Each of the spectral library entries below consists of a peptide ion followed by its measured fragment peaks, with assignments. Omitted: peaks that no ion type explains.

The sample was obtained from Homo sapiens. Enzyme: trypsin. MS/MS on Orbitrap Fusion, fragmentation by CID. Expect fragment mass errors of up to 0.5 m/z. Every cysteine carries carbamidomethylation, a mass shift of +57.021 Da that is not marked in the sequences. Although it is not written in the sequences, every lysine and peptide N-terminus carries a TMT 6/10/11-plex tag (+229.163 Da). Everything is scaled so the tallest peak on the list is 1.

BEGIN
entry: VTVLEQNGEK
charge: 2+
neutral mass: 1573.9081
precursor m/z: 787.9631
{329.25, 0.70} [b1]  {376.26, 0.94} [y1]  {430.29, 0.67} [b2]
{529.35, 0.85} [b3]  {562.37, 0.56} [y3]  {642.39, 1.00} [b4]
{676.30, 0.58} [y4]  {771.35, 0.93} [b5]  {804.29, 0.48} [y5]
END
How sure: 99%